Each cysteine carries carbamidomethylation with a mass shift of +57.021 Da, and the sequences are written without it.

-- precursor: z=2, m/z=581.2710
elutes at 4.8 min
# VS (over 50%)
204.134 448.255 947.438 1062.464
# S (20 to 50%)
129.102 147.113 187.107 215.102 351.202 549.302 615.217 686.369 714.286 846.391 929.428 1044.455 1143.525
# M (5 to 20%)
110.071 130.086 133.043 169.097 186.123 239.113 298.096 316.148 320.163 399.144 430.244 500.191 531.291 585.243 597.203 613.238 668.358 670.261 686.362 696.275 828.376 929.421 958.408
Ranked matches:
1. VDTCHTPFGK: confident
Elemental formula: C50H76N14O16S | Share of listed intensity explained: 85% | Backbone bonds with an ion: 9 of 9 | Precursor neutral mass: 1160.527 Da | Residues the ladder does not order: none
Interpreted peaks: {"y1 +K": 147.113, "y2 +G": 204.134, "y3 +F": 351.202, "y4 +P": 448.255, "y5 +T": 549.302, "y6 +H": 686.362, "y7 +C": 846.391, "y8 +T": 947.438, "y9 +D": 1062.464, "b2 +VD": 215.102, "b3 +T": 316.148, "b5 +CH": 613.238, "b6 +T": 714.286, "b8 +PF": 958.408, "y1-H2O": 129.102, "y1-NH3": 130.086, "y2-H2O": 186.123, "y4-H2O": 430.244, "y5-H2O": 531.291, "y7-H2O": 828.376, "y8-H2O": 929.428, "y9-H2O": 1044.455, "b6-H2O": 696.275, "a2": 187.107, "a5": 585.243, "internal-HT": 239.113, "internal-CH": 298.096, "internal-TCH": 399.144, "internal-TCHT": 500.191, "imm. H": 110.071, "imm. C(cam)": 133.043}

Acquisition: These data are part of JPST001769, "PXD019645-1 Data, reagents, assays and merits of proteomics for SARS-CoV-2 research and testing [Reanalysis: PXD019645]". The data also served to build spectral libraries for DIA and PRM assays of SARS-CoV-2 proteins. Proteins were cut into peptides with trypsin. The instrument was Orbitrap Fusion Lumos.